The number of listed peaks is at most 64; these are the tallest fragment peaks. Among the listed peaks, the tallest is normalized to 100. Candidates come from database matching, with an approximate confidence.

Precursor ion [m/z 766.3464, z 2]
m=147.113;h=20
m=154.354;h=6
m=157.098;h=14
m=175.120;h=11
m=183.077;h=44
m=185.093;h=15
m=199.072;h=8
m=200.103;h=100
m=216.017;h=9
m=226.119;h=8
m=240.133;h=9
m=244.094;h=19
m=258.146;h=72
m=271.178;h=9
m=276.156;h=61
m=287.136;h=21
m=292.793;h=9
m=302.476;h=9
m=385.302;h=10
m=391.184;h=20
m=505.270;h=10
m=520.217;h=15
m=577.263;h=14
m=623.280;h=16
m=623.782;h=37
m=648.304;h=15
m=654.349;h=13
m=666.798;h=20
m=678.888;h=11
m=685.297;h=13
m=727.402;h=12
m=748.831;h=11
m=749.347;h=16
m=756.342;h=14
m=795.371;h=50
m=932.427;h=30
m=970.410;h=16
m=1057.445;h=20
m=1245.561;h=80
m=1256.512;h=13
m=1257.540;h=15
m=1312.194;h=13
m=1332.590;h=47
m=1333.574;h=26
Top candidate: AQSPSEHFAWDEK
Estimated confidence: 0.99
Mods: none
Chemical formula: C68H94N18O23
Error: +2.8 ppm
Intensity explained: 65%
Bond coverage: 9 of 12
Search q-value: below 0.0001
Species: Bdellovibrio bacteriovorus
Annotated peaks:
* 147.113 = y1
* 276.156 = y2
* 391.184 = y3
* 577.263 = y4
* 648.304 = y5
* 795.371 = y6
* 932.427 = y7
* 1245.561 = y10
* 623.280 = y10++
* 1332.590 = y11
* 666.798 = y11++
* 200.103 = b2
* 287.136 = b3
* 258.146 = y2-H2O
* 183.077 = b2-NH3
* 157.098 = SP-CO internal
* 185.093 = SP internal
* 520.217 = FAWD internal

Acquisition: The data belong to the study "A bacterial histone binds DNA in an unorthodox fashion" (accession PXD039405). Recorded for this sample: organism: Bdellovibrio bacteriovorus; material: cells; extract: whole cell extract; method: Q Exactive, HCD, 120 min gradient. Proteolytic enzyme: trypsin. Fragmentation method: HCD.